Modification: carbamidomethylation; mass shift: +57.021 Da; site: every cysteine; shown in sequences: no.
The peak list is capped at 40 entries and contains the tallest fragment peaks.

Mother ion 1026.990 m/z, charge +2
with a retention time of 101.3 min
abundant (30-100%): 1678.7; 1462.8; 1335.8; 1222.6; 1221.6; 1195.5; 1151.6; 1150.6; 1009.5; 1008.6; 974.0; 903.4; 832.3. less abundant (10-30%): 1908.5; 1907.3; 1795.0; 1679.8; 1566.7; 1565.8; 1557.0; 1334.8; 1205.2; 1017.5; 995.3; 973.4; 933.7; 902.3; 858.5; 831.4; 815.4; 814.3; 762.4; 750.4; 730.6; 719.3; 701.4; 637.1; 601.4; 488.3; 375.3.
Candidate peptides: {"DAM(+15.99)Q(+0.98)QQLAEYQELLDIK": "50%", "DAM(+15.99)QQ(+0.98)QLAEYQELLDIK": "40%"}
The doubt is over which residue is modified.
Organism: Mus musculus
Matched peaks for the leading candidate: y3 = 375.3 | y4 = 488.3 | y5 = 601.4 | b6-H2O = 701.4 | b6 = 719.3 | y6 = 730.6 | b7-H2O = 814.3 | b7-NH3 = 815.4 | b7 = 832.3 | y7 = 858.5 | b8 = 903.4 | y9 = 1150.6 | y9 isotope = 1151.6 | b10 = 1195.5 | y10 = 1221.6 | y10 isotope = 1222.6 | y11 = 1334.8 | y12 = 1462.8 | b13 = 1565.8 | b13 isotope = 1566.7 | b14 = 1678.7 | b14 isotope = 1679.8

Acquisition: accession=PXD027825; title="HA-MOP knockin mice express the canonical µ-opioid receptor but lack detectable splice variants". The sample was prepared from Mus musculus. Recorded for this sample: material: brain HA immunoprecipitate, HA-MOP gel band; genotype: HA-MOP knock-in (HA-tagged Oprm1); treatment: etonitazene; dose: 30 µg/kg i.p; time: 30 min; extract: anti-HA immunoprecipitation, in-gel tryptic digest. Proteins were subjected to digestion with trypsin. Data were collected with CID fragmentation on LTQ Orbitrap Velos. MS2 resolution: low (0.5 m/z tolerance).